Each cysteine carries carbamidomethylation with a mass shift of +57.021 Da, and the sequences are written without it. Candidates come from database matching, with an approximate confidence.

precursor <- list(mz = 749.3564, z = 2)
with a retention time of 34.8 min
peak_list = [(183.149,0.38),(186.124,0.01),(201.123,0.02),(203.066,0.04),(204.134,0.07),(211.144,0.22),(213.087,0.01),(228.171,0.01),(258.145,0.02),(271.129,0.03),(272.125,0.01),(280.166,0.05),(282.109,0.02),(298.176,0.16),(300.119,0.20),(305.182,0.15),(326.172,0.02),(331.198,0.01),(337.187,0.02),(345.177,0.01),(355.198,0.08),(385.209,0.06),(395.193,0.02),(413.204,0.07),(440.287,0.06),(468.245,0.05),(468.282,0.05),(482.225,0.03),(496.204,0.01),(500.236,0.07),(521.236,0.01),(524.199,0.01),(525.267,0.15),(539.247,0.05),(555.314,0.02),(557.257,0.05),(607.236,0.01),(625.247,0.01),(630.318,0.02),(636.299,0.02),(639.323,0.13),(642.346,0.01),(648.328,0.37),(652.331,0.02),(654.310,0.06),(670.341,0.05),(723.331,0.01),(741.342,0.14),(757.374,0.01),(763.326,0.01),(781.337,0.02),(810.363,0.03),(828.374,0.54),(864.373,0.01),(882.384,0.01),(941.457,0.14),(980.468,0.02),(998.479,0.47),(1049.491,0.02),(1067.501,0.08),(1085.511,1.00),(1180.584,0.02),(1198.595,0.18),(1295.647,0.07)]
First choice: SDPLSGISSEGYTGK
Confidence: firm, 99%
Other possibilities: none close
Formula: C63H100N16O26; Monoisotopic mass: 1496.6995 Da; Precursor error: -0.8 ppm; Bonds covered: 12 of 14; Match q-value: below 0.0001; From protein: Cytochrome c oxidase polypeptide V (CTHT_0001220, G0RZ05); Residues: 142-156; Taxon: Chaetomium thermophilum; Stretches of unproven order: S1-D2, G14-K15
Ion assignments:
- y2+, 204.134
- y3+, 305.182
- y4+, 468.245
- y5+, 525.267
- y6+, 654.310
- y7+, 741.342
- y8+, 828.374
- y9+, 941.457
- y10+, 998.479
- y11+, 1085.511
- y12+, 1198.595
- y13+, 1295.647
- y13++, 648.328
- b2+, 203.066
- b3+, 300.119
- b4+, 413.204
- b5+, 500.236
- b6+, 557.257
- b7+, 670.341
- b8+, 757.374
- y2-H2O+, 186.124
- y6-H2O+, 636.299
- y7-H2O+, 723.331
- y8-H2O+, 810.363
- y10-H2O+, 980.468
- y11-H2O+, 1067.501
- y12-H2O+, 1180.584
- y13-H2O++, 639.323
- b3-H2O+, 282.109
- b4-H2O+, 395.193
- b5-H2O+, 482.225
- b6-H2O+, 539.247
- b7-H2O+, 652.331
- a3+, 272.125
- a4+, 385.209
- a7+, 642.346
- PL-CO internal, 183.149
- LS internal, 201.123
- PL internal, 211.144
- DP internal, 213.087
- LSG internal, 258.145
- PLS-H2O internal, 280.166
- PLS internal, 298.176
- DPL internal, 326.172
- SGIS internal, 345.177
- PLSG internal, 355.198
- PLSGI internal, 468.282
- PLSGIS internal, 555.314

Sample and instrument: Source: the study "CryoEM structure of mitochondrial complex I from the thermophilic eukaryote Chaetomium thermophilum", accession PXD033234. The sample derives from Thermochaetoides thermophila. The sample: material: purified mitochondrial complex I. For digestion, trypsin was used. Mass spectrometer: Orbitrap Fusion Lumos. Fragmentation method: HCD.